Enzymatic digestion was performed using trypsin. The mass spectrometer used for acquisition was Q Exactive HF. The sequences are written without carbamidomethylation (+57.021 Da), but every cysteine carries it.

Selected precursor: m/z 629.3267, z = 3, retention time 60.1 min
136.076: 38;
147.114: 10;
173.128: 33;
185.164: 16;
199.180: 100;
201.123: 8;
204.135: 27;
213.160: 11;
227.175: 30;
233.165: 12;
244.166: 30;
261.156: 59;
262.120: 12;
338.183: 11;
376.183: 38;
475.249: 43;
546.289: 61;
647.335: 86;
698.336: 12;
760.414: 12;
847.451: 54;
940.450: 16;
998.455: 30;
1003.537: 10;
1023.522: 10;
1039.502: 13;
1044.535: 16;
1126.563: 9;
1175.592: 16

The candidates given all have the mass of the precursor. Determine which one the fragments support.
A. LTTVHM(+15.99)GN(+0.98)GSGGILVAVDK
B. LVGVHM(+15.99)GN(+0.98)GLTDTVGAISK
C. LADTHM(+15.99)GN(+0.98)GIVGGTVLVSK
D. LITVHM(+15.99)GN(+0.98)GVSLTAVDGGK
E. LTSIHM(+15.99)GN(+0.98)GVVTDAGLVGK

D fits best. Matched b and y ions by option: 1 for A, 2 for B, 1 for C, 14 for D and 4 for E.

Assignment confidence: fairly high, 95%
Marked peaks:
| m/z | ion |
|---|---|
| 147.114 | y1 |
| 173.128 | int TV-28 |
| 199.180 | a2 |
| 201.123 | int TV |
| 204.135 | y2 |
| 227.175 | b2 |
| 261.156 | y3 |
| 338.183 | int TVH |
| 376.183 | y4 |
| 475.249 | y5 |
| 546.289 | y6 |
| 647.335 | y7 |
| 760.414 | y8 |
| 847.451 | y9 |
| 940.450 | b9 |
| 1003.537 | y11 |
| 1126.563 | b11 |
| 1175.592 | y13 |